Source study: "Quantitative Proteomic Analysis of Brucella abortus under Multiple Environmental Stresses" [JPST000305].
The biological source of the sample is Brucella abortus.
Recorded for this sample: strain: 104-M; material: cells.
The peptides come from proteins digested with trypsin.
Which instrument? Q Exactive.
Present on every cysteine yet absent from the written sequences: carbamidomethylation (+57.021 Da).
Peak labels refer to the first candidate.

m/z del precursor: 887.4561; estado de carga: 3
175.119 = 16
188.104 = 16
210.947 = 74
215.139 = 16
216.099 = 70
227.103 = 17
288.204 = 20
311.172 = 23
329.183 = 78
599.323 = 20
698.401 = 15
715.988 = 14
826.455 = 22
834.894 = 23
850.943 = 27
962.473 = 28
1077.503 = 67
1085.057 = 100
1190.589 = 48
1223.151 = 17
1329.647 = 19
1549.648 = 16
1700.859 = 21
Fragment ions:
y1	175.119
a2	188.104
TL internal	215.139
b2	216.099
PE internal	227.103
b3-H2O	311.172
b3	329.183
y5	599.323
y6	698.401
y7	826.455
y14++	850.943
y18++	1085.057
y20++	1223.151
y14	1700.859
Likeliest peptide: NTLYPEIEPFKEEMLQVSSLHR 0.90
Elemental formula: C119H186N30O37S
Error: +5.6 ppm
Share of listed intensity explained: 60%
From protein: Proline iminopeptidase (pip, Q57F44)
Location: 4-25
Residues the ladder does not order: N1-T2, P5-E8, P9-L15, S18-H21